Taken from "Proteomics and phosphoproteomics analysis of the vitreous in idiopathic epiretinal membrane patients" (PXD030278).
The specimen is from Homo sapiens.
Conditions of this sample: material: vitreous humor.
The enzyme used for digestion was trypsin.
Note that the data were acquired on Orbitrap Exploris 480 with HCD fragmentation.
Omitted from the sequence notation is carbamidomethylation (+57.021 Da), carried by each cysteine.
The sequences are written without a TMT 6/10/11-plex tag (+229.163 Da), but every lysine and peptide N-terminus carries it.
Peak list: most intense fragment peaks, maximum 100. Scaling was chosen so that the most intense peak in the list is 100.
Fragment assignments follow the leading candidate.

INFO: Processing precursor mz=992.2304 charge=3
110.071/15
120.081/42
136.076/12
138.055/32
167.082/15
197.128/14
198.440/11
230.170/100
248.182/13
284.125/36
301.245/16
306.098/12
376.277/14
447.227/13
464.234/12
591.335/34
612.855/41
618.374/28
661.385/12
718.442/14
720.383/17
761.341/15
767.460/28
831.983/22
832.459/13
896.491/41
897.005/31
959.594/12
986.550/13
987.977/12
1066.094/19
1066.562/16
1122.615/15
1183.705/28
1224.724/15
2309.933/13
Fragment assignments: y3 +KQN at 618.374 | y8 at 1183.705 | b3 +VFD at 591.335 | b4 +E at 720.383 | b6 +FK at 1224.724 | b6(2+) at 612.855 | b7(2+) +P at 661.385 | b9(2+) +LV at 767.460 | b10(2+) +E at 831.983 | b11(2+) +E at 896.491 | b14(2+) +PQN at 1066.094 | b15(2+) +L at 1122.615 | a1 at 301.245 | p-17(3+) at 986.550 | imm(F) at 120.081 | tag ion at 230.170
Ranking: {"VFDEFKPLVEEPQNLIKQN": "very strong"}
Mods: only the fixed ones
Theoretical neutral mass: 2973.6784 Da
Precursor mass error: -3.0 ppm
Explained intensity: 59%
Protein match: Albumin (ALB, P02768)
Location: 397-415
Organism: Homo sapiens
Residues the ladder does not order: V1-D3, F5-K6, L8-V9, P12-N14, K17-N19